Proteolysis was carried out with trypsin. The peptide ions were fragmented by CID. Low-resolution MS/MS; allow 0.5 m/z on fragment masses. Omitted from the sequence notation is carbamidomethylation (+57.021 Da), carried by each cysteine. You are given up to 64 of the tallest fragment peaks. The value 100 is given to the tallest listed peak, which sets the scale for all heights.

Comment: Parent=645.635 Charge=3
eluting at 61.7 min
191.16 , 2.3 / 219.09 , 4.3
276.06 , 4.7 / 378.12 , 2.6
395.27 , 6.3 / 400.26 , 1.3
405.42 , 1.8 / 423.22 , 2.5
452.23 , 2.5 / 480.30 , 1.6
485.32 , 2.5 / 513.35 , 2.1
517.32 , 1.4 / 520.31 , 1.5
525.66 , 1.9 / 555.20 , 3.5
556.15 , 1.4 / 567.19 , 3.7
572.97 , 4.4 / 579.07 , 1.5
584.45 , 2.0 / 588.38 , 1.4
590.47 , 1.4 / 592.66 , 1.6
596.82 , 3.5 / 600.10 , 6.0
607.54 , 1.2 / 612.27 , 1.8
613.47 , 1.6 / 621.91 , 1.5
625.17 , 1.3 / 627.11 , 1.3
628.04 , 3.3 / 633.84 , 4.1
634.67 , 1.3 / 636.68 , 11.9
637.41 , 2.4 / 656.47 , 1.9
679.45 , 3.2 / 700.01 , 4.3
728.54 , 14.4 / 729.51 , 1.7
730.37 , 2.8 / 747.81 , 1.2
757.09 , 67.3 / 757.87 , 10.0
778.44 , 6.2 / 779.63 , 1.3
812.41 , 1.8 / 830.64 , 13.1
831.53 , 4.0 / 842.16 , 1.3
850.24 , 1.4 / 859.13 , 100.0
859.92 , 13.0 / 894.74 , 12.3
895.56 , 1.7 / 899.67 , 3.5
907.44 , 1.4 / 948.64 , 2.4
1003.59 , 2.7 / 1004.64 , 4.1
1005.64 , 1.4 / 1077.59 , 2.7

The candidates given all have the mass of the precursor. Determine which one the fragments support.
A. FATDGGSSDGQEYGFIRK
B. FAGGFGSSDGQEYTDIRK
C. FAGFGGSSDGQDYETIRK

Option: C; peptide: FAGFGGSSDGQDYETIRK. b and y ions matched: 6 for A, 10 for B and 14 for C.

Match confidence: firm, 99%
Ion assignments:
mz,ion
191.16,a2+
219.09,b2+
276.06,b3+
423.22,b4+
452.23,a5+
636.68,b13-H2O++ or b13-NH3++
700.01,y12++
728.54,y13++
757.09,y14++
830.64,y15++
859.13,y16++
894.74,y17++ or b17++